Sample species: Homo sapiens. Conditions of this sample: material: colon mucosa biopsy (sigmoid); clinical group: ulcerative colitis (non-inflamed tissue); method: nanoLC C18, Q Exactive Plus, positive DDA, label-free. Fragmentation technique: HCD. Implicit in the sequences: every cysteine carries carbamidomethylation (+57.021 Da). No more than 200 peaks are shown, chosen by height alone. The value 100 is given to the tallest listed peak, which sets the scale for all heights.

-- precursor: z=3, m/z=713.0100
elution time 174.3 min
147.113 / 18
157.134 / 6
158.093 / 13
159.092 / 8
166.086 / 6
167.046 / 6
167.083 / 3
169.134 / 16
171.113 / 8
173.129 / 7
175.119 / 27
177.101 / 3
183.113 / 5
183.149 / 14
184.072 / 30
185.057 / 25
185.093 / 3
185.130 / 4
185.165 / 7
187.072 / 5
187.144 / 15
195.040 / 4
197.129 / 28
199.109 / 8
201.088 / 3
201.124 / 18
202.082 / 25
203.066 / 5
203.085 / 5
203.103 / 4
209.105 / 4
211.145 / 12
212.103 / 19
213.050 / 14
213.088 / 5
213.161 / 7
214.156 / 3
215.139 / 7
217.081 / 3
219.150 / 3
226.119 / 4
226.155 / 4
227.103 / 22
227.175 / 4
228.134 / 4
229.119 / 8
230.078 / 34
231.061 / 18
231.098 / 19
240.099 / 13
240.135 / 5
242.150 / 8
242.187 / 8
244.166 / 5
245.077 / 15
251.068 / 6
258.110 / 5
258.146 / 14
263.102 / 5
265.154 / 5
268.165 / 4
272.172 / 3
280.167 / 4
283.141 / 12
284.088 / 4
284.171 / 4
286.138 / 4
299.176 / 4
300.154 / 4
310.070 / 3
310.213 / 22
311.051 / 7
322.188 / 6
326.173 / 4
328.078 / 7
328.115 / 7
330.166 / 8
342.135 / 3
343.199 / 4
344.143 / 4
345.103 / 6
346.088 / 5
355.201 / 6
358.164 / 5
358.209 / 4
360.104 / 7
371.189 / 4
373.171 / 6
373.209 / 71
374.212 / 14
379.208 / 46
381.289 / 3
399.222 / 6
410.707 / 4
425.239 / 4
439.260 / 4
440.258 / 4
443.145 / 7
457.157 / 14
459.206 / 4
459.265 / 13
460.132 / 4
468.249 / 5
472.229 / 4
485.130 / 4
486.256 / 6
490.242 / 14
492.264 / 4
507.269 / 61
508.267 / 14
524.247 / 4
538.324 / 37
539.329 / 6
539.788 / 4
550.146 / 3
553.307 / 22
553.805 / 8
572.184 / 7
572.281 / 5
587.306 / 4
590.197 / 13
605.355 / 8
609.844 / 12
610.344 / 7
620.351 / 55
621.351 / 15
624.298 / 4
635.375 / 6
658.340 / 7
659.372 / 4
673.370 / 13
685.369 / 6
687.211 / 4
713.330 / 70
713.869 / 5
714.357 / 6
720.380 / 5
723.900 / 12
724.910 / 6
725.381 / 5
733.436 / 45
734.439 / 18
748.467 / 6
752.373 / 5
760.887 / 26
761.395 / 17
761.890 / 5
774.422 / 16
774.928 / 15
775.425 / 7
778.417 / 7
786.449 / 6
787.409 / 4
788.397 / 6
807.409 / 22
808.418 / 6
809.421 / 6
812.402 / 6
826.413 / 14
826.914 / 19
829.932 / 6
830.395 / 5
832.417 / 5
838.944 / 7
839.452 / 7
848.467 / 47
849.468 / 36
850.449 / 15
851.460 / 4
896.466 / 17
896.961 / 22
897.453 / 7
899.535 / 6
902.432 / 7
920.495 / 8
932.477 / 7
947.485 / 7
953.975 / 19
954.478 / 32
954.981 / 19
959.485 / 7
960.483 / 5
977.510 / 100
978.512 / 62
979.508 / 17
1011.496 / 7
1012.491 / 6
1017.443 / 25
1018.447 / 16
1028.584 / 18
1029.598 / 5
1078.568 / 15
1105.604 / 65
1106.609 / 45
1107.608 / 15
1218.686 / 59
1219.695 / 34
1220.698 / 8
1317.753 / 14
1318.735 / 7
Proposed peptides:
- NDDDETEVLKEDIIQGFR selected as M+1 [very likely]
Mods: none; Molecular formula: C90H142N24O36; Source protein: X-ray repair cross-complementing protein 5 (XRCC5, P13010); Position in protein: 298-315; Protein's organism: Homo sapiens; Observed mass: 2136.008 Da (M+1 peak); Order not fixed by the main ion series: none
Assignments: y1 (175.119), y2 (322.188), y3 (379.208), y4 (507.269), y5 (620.351), y6 (733.436), y7 (848.467), y8 (977.510), y9 (1105.604), y9++ (553.307), y10 (1218.686), y10++ (609.844), y11 (1317.753), y11++ (659.372), y12++ (723.900), y13++ (774.422), y14++ (838.944), y15++ (896.466), y16++ (953.975), y17++ (1011.496), b2 (230.078), b3 (345.103), b4 (460.132), y1-NH3 (158.093), y4-NH3 (490.242), y8-H2O (959.485), y14-H2O++ (829.932), b2-NH3 (213.050), b3-NH3 (328.078), a2 (202.082), internal-VL-CO (185.165), internal-EV-CO (201.124), internal-DD-CO (203.066), internal-ET-CO (203.103), internal-ET-H2O (213.088), internal-VL (213.161), internal-IQ-CO (214.156), internal-DE-CO (217.081), internal-II (227.175), internal-EV (229.119), internal-DD (231.061), internal-ET (231.098), internal-KE-H2O (240.135), internal-IQ (242.150), internal-LK (242.187), internal-DE (245.077), internal-KE (258.146), internal-TEV (330.166), internal-DDD (346.088), internal-EDI (358.164), internal-DDE (360.104), internal-KED (373.171), internal-ETEV (459.206), internal-LKED (486.256), a2 isotope (203.085), y9++ isotope (553.805), y10++ isotope (610.344), y5 isotope (621.351), y6 isotope (734.439), y13++ isotope (774.928), y13++ 2nd isotope (775.425), y14++ isotope (839.452), y7 isotope (849.468), y15++ isotope (896.961), y16++ isotope (954.478), y16++ 2nd isotope (954.981), y8-H2O isotope (960.483), y8 isotope (978.512), y8 2nd isotope (979.508), y9 isotope (1106.609), y9 2nd isotope (1107.608), y10 isotope (1219.695), y10 2nd isotope (1220.698)